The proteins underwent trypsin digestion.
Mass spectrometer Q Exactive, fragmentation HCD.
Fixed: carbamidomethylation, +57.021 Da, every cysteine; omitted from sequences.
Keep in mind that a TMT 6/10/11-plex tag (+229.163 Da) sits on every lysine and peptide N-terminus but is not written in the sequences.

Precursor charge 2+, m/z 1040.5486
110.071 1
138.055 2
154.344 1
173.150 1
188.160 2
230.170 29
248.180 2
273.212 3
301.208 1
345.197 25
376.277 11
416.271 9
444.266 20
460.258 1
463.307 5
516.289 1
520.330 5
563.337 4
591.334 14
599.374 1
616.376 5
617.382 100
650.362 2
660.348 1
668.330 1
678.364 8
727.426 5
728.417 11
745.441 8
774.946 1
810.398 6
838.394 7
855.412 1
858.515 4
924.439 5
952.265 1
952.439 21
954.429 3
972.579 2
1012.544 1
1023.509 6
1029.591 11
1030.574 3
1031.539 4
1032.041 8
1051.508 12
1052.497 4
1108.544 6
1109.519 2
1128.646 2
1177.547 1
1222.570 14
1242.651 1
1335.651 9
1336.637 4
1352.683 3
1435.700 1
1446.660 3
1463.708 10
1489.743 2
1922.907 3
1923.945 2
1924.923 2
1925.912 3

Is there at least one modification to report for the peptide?
No modifications to list.

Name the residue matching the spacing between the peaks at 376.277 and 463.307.
The gap is 87.030, which matches serine (S), residue mass 87.032.

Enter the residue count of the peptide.
It contains 15 residues.

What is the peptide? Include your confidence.
DVFSCNVGNLQPGSK (confidence 99%)

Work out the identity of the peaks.
230.170 intact tag, 345.197 b1, 376.277 y1, 416.271 a2, 444.266 b2, 463.307 y2, 520.330 y3, 563.337 a3, 591.334 b3, 599.374 y4-H2O, 617.382 y4, 660.348 b4-H2O, 678.364 b4, 727.426 y5-H2O, 728.417 y5-NH3, 745.441 y5, 810.398 y13-NH3²⁺, 838.394 b5, 858.515 y6, 924.439 a6, 952.439 b6, 972.579 y7, 1023.509 a7, 1029.591 y8, 1031.539 p-H2O²⁺, 1032.041 p-NH3²⁺, 1051.508 b7, 1108.544 b8, 1128.646 y9, 1222.570 b9, 1335.651 b10, 1463.708 b11, 1489.743 y12

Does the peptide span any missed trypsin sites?
No, none.

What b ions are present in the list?
b1, b2, b3, b4, b5, b6, b7, b8, b9, b10 and b11.

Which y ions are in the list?
y1, y2, y3, y4, y5, y6, y7, y8, y9 and y12.